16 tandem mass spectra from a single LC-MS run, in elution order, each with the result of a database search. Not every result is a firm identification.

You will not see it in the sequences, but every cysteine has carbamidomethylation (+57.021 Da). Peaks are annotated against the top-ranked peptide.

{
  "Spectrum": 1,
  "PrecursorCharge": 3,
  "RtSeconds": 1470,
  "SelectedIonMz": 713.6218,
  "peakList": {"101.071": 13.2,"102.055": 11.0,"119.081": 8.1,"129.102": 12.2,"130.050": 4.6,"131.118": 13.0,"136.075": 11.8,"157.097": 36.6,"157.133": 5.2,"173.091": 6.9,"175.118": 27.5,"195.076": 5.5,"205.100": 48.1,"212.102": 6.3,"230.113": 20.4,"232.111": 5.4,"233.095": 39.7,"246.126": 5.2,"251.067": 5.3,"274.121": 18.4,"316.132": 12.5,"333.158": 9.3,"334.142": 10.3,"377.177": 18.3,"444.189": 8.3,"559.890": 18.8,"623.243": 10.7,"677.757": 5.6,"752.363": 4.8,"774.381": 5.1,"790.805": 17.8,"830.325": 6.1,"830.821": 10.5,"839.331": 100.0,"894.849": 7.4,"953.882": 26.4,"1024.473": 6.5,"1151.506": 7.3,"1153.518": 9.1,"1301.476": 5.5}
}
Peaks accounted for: 839.331 (y14 2+), 205.100 (a2), 233.095 (b2), 175.118 (y1), 953.882 (y16 2+), 230.113 (internal TQ), 377.177 (y3), 790.805 (y13 2+), 101.071 (imm(Q)), 316.132 (b3-H2O), 102.055 (imm(E)), 623.243 (y5), 830.821 (y14-NH3 2+), 334.142 (b3), 444.189 (b4-H2O), 894.849 (y15-NH3 2+), 212.102 (internal TQ-H2O), 830.325 (y14-H2O 2+), 677.757 (y11 2+)
Ranked matches:
#1 TMTQPPEGCRDQDMDSDR	0.90
Modified residues: only the fixed ones

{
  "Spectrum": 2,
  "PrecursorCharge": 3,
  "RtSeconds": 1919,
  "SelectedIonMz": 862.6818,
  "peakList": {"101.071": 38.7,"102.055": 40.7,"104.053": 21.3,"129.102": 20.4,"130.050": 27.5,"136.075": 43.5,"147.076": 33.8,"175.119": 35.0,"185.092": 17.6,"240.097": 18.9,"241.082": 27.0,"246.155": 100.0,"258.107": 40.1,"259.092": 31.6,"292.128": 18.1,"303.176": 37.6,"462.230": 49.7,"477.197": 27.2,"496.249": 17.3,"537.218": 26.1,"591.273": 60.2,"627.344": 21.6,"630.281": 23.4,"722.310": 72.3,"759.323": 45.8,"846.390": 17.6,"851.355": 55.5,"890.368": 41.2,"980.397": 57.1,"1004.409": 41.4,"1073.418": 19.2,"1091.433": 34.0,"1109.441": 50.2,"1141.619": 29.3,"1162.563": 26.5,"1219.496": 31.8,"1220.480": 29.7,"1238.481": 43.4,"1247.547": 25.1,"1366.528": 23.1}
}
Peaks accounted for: 246.155 (y2), 722.310 (y6), 591.273 (y5), 980.397 (y8), 851.355 (y7), 1109.441 (y9), 462.230 (y4), 759.323 (b6), 1238.481 (y10), 1004.409 (b8), 890.368 (b7), 102.055 (a1), 258.107 (internal QE), 101.071 (imm(Q)), 175.119 (y1), 1091.433 (b9), 1219.496 (b10), 259.092 (internal EE), 1220.480 (y10-H2O), 241.082 (internal EE-H2O), 537.218 (b9-H2O 2+), 630.281 (b5), 1366.528 (y11), 104.053 (imm(M)), 1073.418 (b9-H2O), 240.097 (internal QE-H2O)
Ranked matches:
#1 ESRQEEMNSQQEEEEMETDAR with an M+1 precursor	0.90
Modified residues: none

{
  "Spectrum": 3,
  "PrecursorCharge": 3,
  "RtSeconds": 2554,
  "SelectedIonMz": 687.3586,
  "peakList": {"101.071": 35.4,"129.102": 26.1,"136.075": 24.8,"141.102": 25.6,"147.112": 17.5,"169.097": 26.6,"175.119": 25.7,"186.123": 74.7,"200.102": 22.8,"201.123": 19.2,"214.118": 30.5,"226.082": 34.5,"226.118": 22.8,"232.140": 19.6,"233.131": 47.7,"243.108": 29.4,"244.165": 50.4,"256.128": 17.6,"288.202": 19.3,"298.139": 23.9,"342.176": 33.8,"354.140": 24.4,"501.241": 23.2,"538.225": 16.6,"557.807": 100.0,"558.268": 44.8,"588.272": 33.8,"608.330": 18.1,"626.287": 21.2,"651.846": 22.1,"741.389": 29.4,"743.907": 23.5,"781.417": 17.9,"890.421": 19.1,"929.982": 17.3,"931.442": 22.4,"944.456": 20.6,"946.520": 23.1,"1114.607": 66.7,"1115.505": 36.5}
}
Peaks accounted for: 557.807 (y11 2+), 1114.607 (y11), 244.165 (y2), 101.071 (a1), 226.082 (b2-NH3), 243.108 (b2), 129.102 (y1-H2O), 354.140 (b3-NH3), 743.907 (y15 2+), 946.520 (y9), 651.846 (y13 2+), 626.287 (b6-H2O), 608.330 (y12 2+), 256.128 (internal PAS), 147.112 (y1)
Ranked matches:
#1 QNQTTAISTPASSEISKAPK with an M+1 precursor	0.90
Modified residues: none

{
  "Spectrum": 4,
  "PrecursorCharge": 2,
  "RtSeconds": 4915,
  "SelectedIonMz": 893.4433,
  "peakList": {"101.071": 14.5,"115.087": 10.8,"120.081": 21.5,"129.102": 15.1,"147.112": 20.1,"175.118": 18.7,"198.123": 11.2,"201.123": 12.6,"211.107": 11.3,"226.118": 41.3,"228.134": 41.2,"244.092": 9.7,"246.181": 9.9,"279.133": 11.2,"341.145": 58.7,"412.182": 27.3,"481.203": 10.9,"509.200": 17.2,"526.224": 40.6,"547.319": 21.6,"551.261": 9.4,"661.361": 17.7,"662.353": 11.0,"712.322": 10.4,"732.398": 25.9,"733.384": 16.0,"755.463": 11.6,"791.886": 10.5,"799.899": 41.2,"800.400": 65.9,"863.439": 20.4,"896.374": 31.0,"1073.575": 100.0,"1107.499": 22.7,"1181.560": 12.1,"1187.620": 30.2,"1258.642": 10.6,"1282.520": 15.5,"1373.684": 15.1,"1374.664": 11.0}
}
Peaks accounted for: 1073.575 (y10), 800.400 (y15 2+), 1187.620 (y11), 732.398 (y7), 547.319 (y5), 863.439 (y8), 175.118 (y1), 661.361 (y6), 1373.684 (y13), 791.886 (y15-NH3 2+)
Ranked matches:
#1 VSPQ(+0.98)DANPLMANGTLTR	0.70
#2 VSPQDANPLMANGTLTR with an M+1 precursor	0.25
Either deamidation, or the instrument picked a heavier isotope.

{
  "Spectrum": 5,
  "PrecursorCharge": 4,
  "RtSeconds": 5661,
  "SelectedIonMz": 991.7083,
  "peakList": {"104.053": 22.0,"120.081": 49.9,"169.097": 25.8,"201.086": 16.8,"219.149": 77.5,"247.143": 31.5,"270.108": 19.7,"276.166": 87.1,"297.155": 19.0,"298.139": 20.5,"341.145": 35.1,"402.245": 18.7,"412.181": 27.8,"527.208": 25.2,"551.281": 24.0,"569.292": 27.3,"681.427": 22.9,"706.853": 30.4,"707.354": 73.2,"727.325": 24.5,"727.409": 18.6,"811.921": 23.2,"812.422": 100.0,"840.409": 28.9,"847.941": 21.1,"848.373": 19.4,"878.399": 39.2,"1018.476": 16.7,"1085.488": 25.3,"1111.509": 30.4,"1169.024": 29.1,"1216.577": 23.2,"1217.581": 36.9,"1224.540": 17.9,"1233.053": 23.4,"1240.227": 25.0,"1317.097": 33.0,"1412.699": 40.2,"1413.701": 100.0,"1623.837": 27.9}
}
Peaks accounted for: 276.166 (y2), 219.149 (a2), 120.081 (imm(F)), 878.399 (y24 3+), 1217.581 (b11), 1317.097 (y24 2+), 247.143 (b2), 1111.509 (y20 2+), 1169.024 (y21 2+), 412.181 (internal PAEN), 527.208 (internal PAEND), 1233.053 (y22 2+), 104.053 (imm(M)), 298.139 (internal PAE), 848.373 (y15 2+), 297.155 (internal PAQ), 1224.540 (y22-NH3 2+), 1018.476 (y18 2+)
Ranked matches:
#1 FVPAENDSILMNPAQDGEVQLSQNDDKTKGDDTDTR	0.90
Modified residues: none

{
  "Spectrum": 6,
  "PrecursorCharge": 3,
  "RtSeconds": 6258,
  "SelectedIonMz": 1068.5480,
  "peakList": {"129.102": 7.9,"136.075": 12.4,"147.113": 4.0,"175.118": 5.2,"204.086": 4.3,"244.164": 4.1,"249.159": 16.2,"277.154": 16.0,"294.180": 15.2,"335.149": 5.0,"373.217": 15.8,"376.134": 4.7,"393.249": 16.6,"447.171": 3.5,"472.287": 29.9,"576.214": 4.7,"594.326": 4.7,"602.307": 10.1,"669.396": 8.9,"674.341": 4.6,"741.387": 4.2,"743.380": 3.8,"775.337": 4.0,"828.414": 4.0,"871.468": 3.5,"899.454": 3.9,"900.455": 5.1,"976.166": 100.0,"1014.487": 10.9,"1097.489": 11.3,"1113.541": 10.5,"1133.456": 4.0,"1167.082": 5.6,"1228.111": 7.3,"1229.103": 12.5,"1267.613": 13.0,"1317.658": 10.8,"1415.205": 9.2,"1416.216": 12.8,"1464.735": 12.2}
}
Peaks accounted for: 976.166 (y29 3+), 472.287 (y4), 393.249 (internal PPVV), 249.159 (a2), 277.154 (b2), 373.217 (y3), 294.180 (internal PPV), 1267.613 (y25 2+), 136.075 (imm(Y)), 1014.487 (y10), 1113.541 (y11), 1415.205 (y28 2+), 669.396 (b6), 1167.082 (y22 2+), 175.118 (y1), 900.455 (y9 M+1), 741.387 (y7), 828.414 (y8), 899.454 (y9)
Ranked matches:
#1 YLPPVVGGSPAEQVNNPELKVDASGPDVPTR with an M+1 precursor	0.90
Modified residues: none

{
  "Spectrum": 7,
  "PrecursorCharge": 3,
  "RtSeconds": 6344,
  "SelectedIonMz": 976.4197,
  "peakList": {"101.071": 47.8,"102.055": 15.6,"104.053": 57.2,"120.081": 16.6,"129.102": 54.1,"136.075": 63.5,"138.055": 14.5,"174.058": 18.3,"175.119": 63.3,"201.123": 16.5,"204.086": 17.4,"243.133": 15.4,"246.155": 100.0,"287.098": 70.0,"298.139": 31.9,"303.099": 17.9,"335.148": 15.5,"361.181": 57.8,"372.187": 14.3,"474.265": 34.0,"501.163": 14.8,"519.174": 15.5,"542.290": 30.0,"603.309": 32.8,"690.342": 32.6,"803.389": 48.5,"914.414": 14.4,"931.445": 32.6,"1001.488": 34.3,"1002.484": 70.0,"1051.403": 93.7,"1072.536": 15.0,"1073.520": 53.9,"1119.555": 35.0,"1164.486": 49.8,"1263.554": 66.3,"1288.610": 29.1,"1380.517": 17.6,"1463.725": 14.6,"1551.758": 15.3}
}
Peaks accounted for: 246.155 (y2), 1002.484 (y9), 175.119 (y1), 361.181 (y3), 104.053 (imm(M)), 1073.520 (y10), 803.389 (y7), 101.071 (imm(Q)), 474.265 (y4), 603.309 (y5), 931.445 (y8), 1288.610 (y12), 1380.517 (b12), 120.081 (b2-H2O 2+), 102.055 (imm(E)), 243.133 (internal EI), 914.414 (y8-NH3), 372.187 (b3)
Ranked matches:
#1 KQDDADQDMMMAGMASQAAQEAEIN(+0.98)AR	0.90
Modified residues: deamidation on N25

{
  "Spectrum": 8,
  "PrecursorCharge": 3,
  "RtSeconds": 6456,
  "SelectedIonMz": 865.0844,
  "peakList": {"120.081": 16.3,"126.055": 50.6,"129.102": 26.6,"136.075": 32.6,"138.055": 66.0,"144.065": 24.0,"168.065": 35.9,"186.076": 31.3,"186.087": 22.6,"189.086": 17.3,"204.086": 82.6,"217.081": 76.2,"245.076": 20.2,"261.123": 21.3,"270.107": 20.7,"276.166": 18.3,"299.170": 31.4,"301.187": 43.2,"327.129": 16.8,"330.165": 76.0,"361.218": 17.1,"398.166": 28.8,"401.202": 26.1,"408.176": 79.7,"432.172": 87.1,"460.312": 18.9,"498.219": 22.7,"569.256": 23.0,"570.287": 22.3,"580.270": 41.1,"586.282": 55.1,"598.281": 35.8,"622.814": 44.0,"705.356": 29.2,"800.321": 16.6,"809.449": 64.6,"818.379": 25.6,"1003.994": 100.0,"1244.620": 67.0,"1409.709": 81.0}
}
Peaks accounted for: 1003.994 (y19 2+), 1409.709 (y12), 217.081 (b2), 330.165 (b3), 809.449 (y7), 705.356 (y12 2+), 398.166 (internal PDGAG), 129.102 (y1-H2O), 401.202 (b4), 569.256 (b6-H2O), 498.219 (b5-H2O), 186.087 (internal GAG), 270.107 (internal PDG), 460.312 (y4), 189.086 (a2)
Ranked matches:
#1 SEIAN(+0.98)APDGAGSLPCTELPHDLSLK	0.60
#2 SEIANAPDGAGSLPCTELPHDLSLK with an M+1 precursor	0.30
Either deamidation, or the instrument picked a heavier isotope.

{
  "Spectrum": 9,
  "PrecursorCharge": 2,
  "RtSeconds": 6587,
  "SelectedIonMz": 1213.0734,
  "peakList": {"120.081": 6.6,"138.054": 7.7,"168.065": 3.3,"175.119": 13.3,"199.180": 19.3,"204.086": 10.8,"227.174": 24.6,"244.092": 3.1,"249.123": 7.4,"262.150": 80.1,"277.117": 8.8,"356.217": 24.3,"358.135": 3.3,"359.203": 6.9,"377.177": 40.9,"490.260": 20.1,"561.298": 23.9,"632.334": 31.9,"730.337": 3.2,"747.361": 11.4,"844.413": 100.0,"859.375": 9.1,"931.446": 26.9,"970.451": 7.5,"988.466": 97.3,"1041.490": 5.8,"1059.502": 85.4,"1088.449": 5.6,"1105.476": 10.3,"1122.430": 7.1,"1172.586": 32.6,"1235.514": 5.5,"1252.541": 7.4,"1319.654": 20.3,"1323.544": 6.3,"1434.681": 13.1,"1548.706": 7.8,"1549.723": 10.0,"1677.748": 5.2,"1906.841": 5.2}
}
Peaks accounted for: 844.413 (y8), 988.466 (y10), 1059.502 (y11), 262.150 (y2), 377.177 (y3), 1172.586 (y12), 632.334 (y6), 931.446 (y9), 227.174 (b2), 356.217 (b3), 561.298 (y5), 1319.654 (y13), 490.260 (y4), 199.180 (a2), 175.119 (y1), 1434.681 (y14), 747.361 (b6), 1105.476 (b9), 859.375 (b7-NH3), 970.451 (y10-H2O), 1252.541 (b10), 120.081 (imm(F)), 1041.490 (y11-H2O), 1088.449 (b9-NH3), 1235.514 (b10-NH3), 358.135 (internal NNE), 730.337 (b6-NH3), 244.092 (internal NE)
Ranked matches:
#1 ILEYNNENDFLAGSPDAAIDSR with an M+1 precursor	0.90
Modified residues: none

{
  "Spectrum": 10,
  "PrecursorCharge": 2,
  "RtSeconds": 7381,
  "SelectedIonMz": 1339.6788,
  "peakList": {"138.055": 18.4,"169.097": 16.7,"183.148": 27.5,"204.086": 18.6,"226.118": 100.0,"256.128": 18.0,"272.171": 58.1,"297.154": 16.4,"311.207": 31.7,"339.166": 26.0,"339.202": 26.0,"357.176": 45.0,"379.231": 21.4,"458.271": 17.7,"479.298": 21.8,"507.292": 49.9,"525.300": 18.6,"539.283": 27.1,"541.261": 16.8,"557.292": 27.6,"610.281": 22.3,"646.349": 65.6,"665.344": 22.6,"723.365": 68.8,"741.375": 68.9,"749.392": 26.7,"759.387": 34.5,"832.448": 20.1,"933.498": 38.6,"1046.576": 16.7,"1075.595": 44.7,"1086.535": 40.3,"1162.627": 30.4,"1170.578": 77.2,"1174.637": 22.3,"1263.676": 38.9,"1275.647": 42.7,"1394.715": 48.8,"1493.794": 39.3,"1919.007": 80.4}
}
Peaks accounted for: 226.118 (b3), 1170.578 (y22 2+), 646.349 (y6), 272.171 (y2), 507.292 (b6), 357.176 (internal EVQ), 1275.647 (y24 2+), 1086.535 (y20 2+), 933.498 (y9), 759.387 (y14 2+), 311.207 (a4), 339.166 (internal EVQ-H2O), 339.202 (b4), 1174.637 (y11), 479.298 (a6), 379.231 (internal APLP), 832.448 (y8), 458.271 (y4), 1046.576 (y10), 169.097 (internal AP)
Ranked matches:
#1 GAPLPAPALEEDDEVQITSVSTSVPR	0.90
Modified residues: none

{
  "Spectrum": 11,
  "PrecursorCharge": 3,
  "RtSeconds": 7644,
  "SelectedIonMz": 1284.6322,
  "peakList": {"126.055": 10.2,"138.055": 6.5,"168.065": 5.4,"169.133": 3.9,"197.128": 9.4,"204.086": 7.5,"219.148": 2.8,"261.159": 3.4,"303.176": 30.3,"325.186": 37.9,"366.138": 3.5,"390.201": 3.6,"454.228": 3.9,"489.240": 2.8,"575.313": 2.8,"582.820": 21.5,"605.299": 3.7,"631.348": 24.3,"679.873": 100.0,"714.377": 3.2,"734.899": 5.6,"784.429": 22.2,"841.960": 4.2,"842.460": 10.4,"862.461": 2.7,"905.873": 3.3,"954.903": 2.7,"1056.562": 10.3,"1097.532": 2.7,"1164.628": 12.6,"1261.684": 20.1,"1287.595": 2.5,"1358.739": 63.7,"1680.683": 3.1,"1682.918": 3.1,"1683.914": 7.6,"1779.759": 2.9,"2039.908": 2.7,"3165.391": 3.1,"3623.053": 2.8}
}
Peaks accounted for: 679.873 (y13 2+), 1358.739 (y13), 325.186 (internal PVQ), 303.176 (y2), 631.348 (y12 2+), 784.429 (y7), 582.820 (y11 2+), 1261.684 (y12), 1164.628 (y11), 842.460 (y16 2+ M+1), 197.128 (internal PV), 1683.914 (y16 M+1), 734.899 (y14-H2O 2+), 841.960 (y16 2+), 454.228 (internal EPVQ), 169.133 (internal PV-CO), 605.299 (b5), 390.201 (internal FIE), 261.159 (internal FI), 1680.683 (b15), 1682.918 (y16), 1779.759 (b16), 489.240 (y4), 575.313 (internal PPPPSV), 2039.908 (b18)
Ranked matches:
#1 SNKFQNSSVEDDDDVVFIEPVQPPPPSVPVVADQR with an M+1 precursor	0.90
Modified residues: none

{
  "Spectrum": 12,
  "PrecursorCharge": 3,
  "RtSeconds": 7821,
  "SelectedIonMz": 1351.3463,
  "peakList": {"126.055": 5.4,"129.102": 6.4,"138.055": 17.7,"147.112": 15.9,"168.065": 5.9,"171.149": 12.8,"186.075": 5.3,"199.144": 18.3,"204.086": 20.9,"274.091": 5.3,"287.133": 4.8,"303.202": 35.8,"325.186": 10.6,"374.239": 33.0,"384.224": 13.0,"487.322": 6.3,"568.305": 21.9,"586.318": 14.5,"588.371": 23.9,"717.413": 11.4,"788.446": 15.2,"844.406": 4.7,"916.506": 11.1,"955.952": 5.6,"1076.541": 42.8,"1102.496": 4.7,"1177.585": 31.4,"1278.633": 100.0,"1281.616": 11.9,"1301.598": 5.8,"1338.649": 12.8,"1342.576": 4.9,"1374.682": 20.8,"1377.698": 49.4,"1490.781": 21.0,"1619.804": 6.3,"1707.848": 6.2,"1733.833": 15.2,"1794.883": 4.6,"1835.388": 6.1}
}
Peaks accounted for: 1278.633 (y12), 1377.698 (y13), 1076.541 (y10), 303.202 (y3), 374.239 (y4), 1177.585 (y11), 588.371 (y6), 568.305 (b6-H2O), 1490.781 (y14), 1374.682 (b13), 199.144 (b2), 147.112 (y1), 788.446 (y8), 586.318 (b6), 384.224 (b4), 171.149 (a2), 717.413 (y7), 916.506 (y9), 325.186 (internal PQV), 129.102 (y1-H2O), 487.322 (y5), 287.133 (internal GQT)
Ranked matches:
#1 VVGQTTPESFEKAPQVTESIESSELVTTCQAETLAGVK with an M+1 precursor	0.75
#2 VVGQTTPESFEKAPQ(+0.98)VTESIESSELVTTCQAETLAGVK	0.15
Either deamidation, or the instrument picked a heavier isotope.

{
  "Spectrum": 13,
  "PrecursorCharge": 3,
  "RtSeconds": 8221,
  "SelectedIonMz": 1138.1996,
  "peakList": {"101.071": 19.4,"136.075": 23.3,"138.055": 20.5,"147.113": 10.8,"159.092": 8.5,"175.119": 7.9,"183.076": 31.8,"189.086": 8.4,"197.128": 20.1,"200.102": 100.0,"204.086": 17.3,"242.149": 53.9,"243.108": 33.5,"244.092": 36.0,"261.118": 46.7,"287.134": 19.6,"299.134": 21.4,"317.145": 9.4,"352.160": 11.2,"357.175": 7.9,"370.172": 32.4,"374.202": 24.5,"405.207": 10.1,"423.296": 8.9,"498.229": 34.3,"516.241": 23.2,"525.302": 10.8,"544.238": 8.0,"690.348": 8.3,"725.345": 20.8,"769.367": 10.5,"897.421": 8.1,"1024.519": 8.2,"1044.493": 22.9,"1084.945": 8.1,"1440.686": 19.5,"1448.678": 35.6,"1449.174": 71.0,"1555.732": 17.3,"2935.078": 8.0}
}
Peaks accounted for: 200.102 (b2), 1449.174 (y25 2+ M+1), 244.092 (internal QD), 1448.678 (y25 2+), 498.229 (b5-H2O), 370.172 (b4-H2O), 183.076 (b2-NH3), 136.075 (imm(Y)), 516.241 (b5), 1044.493 (y8), 299.134 (internal QST-H2O), 197.128 (internal PV), 287.134 (b3), 1440.686 (y12), 101.071 (imm(Q)), 147.113 (y1), 525.302 (y4), 769.367 (y6), 317.145 (internal QST), 159.092 (imm(W)), 189.086 (internal ST), 897.421 (y7)
Ranked matches:
#1 AQSTQPVVQDADWLASCNPDALFQEDSYKK with an M+1 precursor	0.90
Modified residues: only the fixed ones

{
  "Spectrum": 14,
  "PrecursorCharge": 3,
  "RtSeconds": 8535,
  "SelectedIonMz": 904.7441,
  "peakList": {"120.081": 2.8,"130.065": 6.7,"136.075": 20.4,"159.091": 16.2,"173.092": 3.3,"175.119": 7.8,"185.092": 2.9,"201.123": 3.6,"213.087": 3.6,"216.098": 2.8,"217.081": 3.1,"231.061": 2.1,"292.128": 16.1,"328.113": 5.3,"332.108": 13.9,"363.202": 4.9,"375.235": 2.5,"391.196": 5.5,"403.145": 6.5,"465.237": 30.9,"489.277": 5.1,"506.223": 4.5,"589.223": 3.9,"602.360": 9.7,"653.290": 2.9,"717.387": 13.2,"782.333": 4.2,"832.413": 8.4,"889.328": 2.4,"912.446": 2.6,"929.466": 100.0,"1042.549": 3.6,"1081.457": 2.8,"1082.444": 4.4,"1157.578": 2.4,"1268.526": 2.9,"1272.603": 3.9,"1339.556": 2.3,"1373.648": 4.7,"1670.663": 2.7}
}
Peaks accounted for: 929.466 (y8), 465.237 (y8 2+), 136.075 (imm(Y)), 159.091 (imm(W)), 292.128 (b3), 332.108 (internal TDD), 717.387 (y6), 602.360 (y5), 832.413 (y7), 175.119 (y1), 403.145 (internal ATDD), 391.196 (b4), 328.113 (internal PDD), 489.277 (y4), 363.202 (a4), 1373.648 (y12), 506.223 (b5), 1082.444 (b10), 782.333 (b7), 1272.603 (y11), 213.087 (internal PD), 201.123 (internal SI), 1042.549 (y9), 173.092 (internal AT), 217.081 (internal TD), 1268.526 (b11), 653.290 (b6), 185.092 (internal PD-CO), 120.081 (imm(F)), 1670.663 (b15), 912.446 (y8-NH3), 375.235 (y3), 1157.578 (y10), 1339.556 (b12), 231.061 (internal DD)
Ranked matches:
#1 AGYVDFEN(+0.98)GQWATDDIPDDLNSIR	0.75
#2 AGYVDFENGQ(+0.98)WATDDIPDDLNSIR	0.10
#3 AGYVDFENGQWATDDIPDDLNSIR with an M+1 precursor	0.10

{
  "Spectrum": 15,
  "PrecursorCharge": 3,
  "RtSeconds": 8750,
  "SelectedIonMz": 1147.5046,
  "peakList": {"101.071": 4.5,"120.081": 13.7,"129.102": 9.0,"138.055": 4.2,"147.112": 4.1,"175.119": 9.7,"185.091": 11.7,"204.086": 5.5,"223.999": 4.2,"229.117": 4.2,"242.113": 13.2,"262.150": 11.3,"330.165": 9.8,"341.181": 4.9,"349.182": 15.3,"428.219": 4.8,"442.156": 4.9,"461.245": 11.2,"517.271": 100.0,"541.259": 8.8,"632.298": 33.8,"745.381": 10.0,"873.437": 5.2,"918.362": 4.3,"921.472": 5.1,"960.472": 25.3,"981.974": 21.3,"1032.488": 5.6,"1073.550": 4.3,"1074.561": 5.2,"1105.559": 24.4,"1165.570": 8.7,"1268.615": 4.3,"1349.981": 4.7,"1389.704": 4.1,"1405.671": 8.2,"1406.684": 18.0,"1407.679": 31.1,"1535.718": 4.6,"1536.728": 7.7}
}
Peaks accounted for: 517.271 (y5), 632.298 (y6), 960.472 (y9), 349.182 (y3), 120.081 (imm(F)), 185.091 (b2), 262.150 (y2), 745.381 (y7), 330.165 (internal LDT), 175.119 (y1), 873.437 (y8), 1074.561 (y10 M+1), 428.219 (y8-H2O 2+), 101.071 (imm(Q)), 1073.550 (y10), 918.362 (b9), 229.117 (internal DL)
Ranked matches:
#1 SPSSDLDTDAEGDDFELLDQ(+0.98)SELSQLDPASSR	0.65
#2 SPSSDLDTDAEGDDFELLDQSELSQLDPASSR with an M+1 precursor	0.20
Either deamidation, or the instrument picked a heavier isotope.

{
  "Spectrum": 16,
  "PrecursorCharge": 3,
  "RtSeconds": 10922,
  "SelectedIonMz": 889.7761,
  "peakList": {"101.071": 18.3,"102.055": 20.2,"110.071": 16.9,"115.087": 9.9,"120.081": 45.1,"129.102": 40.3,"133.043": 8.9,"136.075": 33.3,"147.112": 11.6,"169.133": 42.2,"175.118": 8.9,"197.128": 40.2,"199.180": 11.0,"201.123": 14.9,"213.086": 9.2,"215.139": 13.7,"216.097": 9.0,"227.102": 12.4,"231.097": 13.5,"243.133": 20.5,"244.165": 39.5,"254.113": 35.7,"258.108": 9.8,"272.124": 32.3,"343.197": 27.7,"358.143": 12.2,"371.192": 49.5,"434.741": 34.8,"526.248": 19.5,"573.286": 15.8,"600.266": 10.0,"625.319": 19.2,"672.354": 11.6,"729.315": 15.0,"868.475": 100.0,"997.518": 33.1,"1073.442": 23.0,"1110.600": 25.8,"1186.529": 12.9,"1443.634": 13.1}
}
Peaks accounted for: 868.475 (y8), 371.192 (b4), 169.133 (internal PV-CO), 129.102 (y1-H2O), 197.128 (internal PV), 244.165 (y2), 254.113 (b3-H2O), 434.741 (y8 2+), 997.518 (y9), 272.124 (b3), 343.197 (a4), 1110.600 (y10), 243.133 (internal LE), 102.055 (imm(E)), 526.248 (internal PVVDD), 625.319 (internal PVVDDV), 101.071 (imm(Q)), 573.286 (y5), 729.315 (internal PEMLEE), 215.139 (internal LE-CO), 1443.634 (b13), 1186.529 (b11), 227.102 (internal PE), 358.143 (internal PEM), 672.354 (y6), 147.112 (y1), 600.266 (internal PEMLE), 258.108 (internal QE), 216.097 (internal SQ)
Ranked matches:
#1 SSPVPEMLEESQELLEPVVDDVPK with an M+1 precursor	0.90
Modified residues: none

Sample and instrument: The biological source of the sample is Homo sapiens. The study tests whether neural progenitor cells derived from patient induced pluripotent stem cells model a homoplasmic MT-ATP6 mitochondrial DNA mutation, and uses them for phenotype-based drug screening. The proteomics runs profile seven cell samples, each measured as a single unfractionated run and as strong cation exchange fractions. The sample: method: strong cation exchange fractionation; extract: strong cation exchange peptide fraction; fraction: SCX fraction 3. Proteolysis: trypsin. Fragmentation used: HCD.